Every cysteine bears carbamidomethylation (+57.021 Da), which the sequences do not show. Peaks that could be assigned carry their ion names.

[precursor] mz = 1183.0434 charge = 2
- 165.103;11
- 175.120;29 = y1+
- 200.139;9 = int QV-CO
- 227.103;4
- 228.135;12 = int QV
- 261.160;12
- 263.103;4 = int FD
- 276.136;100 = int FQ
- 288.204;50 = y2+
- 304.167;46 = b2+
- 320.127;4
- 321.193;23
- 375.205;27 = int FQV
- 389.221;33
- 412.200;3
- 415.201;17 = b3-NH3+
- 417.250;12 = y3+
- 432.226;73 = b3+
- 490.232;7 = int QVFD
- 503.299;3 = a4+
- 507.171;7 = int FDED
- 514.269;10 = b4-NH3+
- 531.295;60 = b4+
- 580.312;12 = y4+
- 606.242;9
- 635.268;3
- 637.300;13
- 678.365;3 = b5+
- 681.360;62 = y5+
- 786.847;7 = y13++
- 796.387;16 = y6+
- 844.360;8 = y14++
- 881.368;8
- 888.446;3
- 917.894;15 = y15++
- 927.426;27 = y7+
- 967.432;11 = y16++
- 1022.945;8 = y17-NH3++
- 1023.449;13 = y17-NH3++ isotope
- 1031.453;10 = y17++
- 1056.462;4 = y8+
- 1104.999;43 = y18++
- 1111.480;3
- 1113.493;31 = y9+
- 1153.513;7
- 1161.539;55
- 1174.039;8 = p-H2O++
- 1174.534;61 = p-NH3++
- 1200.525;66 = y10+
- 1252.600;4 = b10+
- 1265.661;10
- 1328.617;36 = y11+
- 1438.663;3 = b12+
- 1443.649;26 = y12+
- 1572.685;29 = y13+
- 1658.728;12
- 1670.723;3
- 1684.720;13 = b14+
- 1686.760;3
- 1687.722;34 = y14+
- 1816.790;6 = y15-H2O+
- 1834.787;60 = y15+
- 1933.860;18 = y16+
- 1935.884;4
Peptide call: (+43.01)-IFQVFDEDKSGEMDTYELR
Confidence: 85%
Could also be: other, 15%
PTMs: carbamylation on the N-terminus; Formula: C103H153N25O37S; Share of listed intensity explained: 83%; Stretches of unproven order: none

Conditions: Sample organism: Nematostella vectensis. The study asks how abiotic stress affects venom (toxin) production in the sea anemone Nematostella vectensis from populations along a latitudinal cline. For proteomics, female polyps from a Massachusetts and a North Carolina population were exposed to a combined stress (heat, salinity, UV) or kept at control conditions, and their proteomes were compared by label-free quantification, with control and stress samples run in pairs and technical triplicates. Recorded for this sample: material: whole polyps (3 females pooled); strain: North Carolina population; treatment: control (20 °C, normal conditions). Protein cleavage by trypsin. Tandem mass spectra were obtained on Q Exactive by means of HCD fragmentation.